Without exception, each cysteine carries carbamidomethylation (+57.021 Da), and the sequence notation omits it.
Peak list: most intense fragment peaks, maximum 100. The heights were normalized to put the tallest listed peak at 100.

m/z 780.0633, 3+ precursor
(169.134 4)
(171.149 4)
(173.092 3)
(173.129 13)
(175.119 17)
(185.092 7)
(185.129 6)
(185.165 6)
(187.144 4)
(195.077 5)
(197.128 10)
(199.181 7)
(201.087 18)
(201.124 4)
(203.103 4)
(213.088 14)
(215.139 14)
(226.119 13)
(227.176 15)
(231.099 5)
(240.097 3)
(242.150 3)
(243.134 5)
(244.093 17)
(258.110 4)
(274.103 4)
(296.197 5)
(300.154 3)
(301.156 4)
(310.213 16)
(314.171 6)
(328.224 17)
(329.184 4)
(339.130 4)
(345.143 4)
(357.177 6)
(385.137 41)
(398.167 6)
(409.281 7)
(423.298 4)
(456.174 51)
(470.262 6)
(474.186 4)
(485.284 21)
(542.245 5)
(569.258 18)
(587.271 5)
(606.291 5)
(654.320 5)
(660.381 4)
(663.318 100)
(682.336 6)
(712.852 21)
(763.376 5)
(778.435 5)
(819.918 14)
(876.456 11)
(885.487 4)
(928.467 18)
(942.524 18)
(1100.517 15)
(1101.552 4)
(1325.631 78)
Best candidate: ETGDALLLTVPQGDHTLCLER
Posterior probability: 99%
Monoisotopic mass: 2337.1635 Da | Mass error: +2.0 ppm | Explained intensity: 79% | Bond coverage: 10 of 20 | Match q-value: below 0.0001 | From protein: Transcriptional regulator, IclR family (Pden_4818, A1BBI5) | Location: 114-134 | Residues the ladder does not order: E1-T2, G3-A5, P11-Q12, G13-D14, H15-E20
Fragment assignments: 169.13 is VP-28 internal; 173.13 is TV-28 internal; 175.12 is y(1); 185.13 is AL internal; 187.14 is LT-28 internal; 197.13 is VP internal; 199.18 is LL-28 internal; 201.12 is TV internal; 203.10 is a(2); 213.09 is b(2)-18; 215.14 is LT internal; 226.12 is PQ internal; 227.18 is LL internal; 231.10 is b(2); 243.13 is LE internal; 244.09 is GDA internal; 274.10 is TGD internal; 300.15 is DAL internal; 310.21 is LLT-18 internal; 328.22 is LLT internal; 345.14 is TGDA internal; 357.18 is GDAL internal; 385.14 is b(4)-18; 398.17 is PQGD internal; 456.17 is b(5)-18; 474.19 is b(5); 542.25 is y(9)-17^2; 569.26 is b(6)-18; 587.27 is b(6); 663.32 is y(11)^2; 682.34 is b(7)-18; 712.85 is y(12)^2; 763.38 is y(13)^2; 819.92 is y(14)^2; 876.46 is y(15)^2; 928.47 is y(7); 1100.52 is y(9); 1325.63 is y(11)

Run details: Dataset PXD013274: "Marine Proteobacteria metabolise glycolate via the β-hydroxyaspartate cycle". Origin (species): Paracoccus denitrificans PD1222. The sample: strain: PD1222; material: cells; time: mid-exponential phase; extract: SDS lysate, tryptic peptides (SP3). The digestion used trypsin. Tandem mass spectra were obtained on Q Exactive.